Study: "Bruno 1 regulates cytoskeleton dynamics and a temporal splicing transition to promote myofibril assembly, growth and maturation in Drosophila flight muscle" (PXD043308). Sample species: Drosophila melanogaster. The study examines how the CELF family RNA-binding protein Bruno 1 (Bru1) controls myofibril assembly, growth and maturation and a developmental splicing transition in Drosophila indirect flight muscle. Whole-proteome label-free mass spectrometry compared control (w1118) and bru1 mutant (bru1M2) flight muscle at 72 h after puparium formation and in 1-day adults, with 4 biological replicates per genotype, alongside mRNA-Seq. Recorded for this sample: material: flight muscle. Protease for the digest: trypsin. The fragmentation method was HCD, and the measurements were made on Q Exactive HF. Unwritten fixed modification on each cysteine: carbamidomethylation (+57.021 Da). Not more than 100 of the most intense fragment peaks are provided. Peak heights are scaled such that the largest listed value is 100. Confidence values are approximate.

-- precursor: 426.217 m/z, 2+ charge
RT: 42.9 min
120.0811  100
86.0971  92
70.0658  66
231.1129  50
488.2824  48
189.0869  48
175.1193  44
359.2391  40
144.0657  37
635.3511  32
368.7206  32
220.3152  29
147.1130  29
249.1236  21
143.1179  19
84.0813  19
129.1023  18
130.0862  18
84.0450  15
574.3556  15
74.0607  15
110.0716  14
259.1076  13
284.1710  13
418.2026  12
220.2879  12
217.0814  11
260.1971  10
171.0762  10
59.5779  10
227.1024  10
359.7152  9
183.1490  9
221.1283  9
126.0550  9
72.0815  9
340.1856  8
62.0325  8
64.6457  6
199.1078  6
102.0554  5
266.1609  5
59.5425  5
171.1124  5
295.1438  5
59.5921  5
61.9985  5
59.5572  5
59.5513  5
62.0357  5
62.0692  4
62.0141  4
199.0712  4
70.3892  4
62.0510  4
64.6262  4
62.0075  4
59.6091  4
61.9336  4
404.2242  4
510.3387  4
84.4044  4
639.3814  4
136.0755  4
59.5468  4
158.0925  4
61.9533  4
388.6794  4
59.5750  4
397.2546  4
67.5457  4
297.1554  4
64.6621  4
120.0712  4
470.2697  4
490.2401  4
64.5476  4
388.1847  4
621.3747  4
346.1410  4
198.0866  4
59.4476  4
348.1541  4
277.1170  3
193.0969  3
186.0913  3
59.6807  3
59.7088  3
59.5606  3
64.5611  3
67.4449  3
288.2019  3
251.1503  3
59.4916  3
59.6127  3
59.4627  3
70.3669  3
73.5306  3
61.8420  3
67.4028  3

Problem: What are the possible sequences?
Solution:
1) DTFEAIR (very high)

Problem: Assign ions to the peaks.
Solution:
74.0607  imm(T)
84.0450  imm(E-H2O)
86.0971  imm(L/I)
102.0554  imm(E)
120.0811  imm(F)
158.0925  y1-NH3
175.1193  y1
189.0869  a2
199.0712  b2-H2O
217.0814  b2
288.2019  y2
346.1410  b3-H2O
348.1541  int. FEA
359.2391  y3
470.2697  y4-H2O
488.2824  y4
635.3511  y5
Another precursor seems to contribute: LPELLHK, 2+, precursor 425.26. Ions: y1 147.1130, y2 284.1710, b3 340.1856, y3 397.2546, y4 510.3387, y5 639.3814